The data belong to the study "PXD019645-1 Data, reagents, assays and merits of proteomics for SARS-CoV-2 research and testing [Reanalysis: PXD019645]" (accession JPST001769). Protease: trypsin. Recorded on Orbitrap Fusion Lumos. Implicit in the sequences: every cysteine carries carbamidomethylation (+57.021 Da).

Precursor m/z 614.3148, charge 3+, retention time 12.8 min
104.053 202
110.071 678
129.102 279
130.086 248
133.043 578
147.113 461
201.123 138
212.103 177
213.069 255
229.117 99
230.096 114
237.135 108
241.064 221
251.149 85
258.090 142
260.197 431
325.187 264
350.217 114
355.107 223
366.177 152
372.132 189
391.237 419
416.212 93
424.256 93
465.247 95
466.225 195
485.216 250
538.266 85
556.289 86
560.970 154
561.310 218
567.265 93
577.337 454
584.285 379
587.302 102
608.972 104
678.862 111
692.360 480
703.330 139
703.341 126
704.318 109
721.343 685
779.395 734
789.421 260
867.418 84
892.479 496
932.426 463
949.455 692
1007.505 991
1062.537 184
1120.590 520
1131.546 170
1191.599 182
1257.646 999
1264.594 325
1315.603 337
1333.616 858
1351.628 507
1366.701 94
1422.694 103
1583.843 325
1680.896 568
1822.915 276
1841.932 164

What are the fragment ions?
- 104.053: immonium M
- 110.071: immonium H
- 129.102: y1-18
- 130.086: y1-17
- 133.043: a1
- 147.113: y1
- 201.123: int LS
- 212.103: int PN
- 229.117: int LD
- 230.096: a2
- 237.135: int VH
- 251.149: int HL
- 258.090: b2
- 260.197: y2
- 325.187: int PNL
- 350.217: int LVH
- 355.107: b3-17
- 366.177: int HLD
- 372.132: b3
- 391.237: y3
- 424.256: int PNLV
- 465.247: int VHLD
- 466.225: b8-18(2+)
- 485.216: b4
- 556.289: a5
- 560.970: y15(3+)
- 561.310: int PNLVH
- 577.337: y5
- 584.285: b5
- 678.862: y12(2+)
- 692.360: y6
- 703.330: b6-18
- 704.318: b6-17
- 721.343: b6
- 779.395: y7
- 892.479: y8
- 932.426: b8-17
- 949.455: b8
- 1007.505: y9
- 1062.537: b9
- 1120.590: y10
- 1257.646: y11
- 1264.594: b11
- 1333.616: b12-18
- 1351.628: b12
- 1583.843: y14
- 1680.896: y15

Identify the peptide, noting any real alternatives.
CPNLVHLDLSDSVMLK
Conf.: 0.99